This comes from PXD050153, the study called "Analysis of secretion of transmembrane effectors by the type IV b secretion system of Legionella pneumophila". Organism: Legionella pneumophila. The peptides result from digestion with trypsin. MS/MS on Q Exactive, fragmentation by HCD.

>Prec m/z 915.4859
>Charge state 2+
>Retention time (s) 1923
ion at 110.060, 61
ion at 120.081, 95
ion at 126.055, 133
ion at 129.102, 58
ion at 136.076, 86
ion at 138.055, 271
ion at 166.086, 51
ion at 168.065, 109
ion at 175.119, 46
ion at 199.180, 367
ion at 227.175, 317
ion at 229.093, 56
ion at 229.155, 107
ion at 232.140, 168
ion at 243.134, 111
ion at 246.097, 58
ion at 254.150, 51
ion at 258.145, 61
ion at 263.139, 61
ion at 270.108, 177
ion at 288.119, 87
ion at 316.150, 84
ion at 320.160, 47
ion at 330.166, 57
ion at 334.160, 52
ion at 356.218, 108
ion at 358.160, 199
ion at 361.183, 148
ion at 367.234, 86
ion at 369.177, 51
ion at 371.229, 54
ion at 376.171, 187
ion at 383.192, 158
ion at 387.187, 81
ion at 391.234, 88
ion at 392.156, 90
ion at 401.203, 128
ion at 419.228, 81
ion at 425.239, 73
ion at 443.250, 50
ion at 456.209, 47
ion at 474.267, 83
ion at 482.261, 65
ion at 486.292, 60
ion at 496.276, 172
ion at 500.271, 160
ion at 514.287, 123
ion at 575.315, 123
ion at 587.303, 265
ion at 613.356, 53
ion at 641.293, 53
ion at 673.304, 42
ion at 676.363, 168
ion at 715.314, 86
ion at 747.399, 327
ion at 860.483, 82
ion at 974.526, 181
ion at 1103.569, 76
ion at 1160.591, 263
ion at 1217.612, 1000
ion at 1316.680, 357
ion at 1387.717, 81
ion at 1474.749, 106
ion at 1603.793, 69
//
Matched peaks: 175.119 = y(1), 199.180 = a(2), 227.175 = b(2), 232.140 = y(2), 243.134 = int(IE), 258.145 = int(SAV), 270.108 = int(ESA-18), 288.119 = int(ESA), 330.166 = int(IES), 356.218 = b(3), 361.183 = y(3), 387.187 = int(ESAV), 401.203 = int(IESA), 425.239 = b(4)-18, 443.250 = b(4), 474.267 = y(4), 486.292 = a(5), 496.276 = b(5)-18, 514.287 = b(5), 575.315 = y(5), 613.356 = b(6), 676.363 = y(6), 747.399 = y(7), 860.483 = y(8), 974.526 = y(9), 1103.569 = y(10), 1160.591 = y(11), 1217.612 = y(12), 1316.680 = y(13), 1387.717 = y(14), 1474.749 = y(15), 1603.793 = y(16)
ID: IIESAVGGENIATTIEGR
Match confidence: high
Other candidates: none close
PTMs: none
Monoisotopic mass: 1828.9531 Da
Error: +2.3 ppm
Matched intensity: 63%
Cleavages seen: 16 of 17
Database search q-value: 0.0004
Precursor neutral mass: 1828.957 Da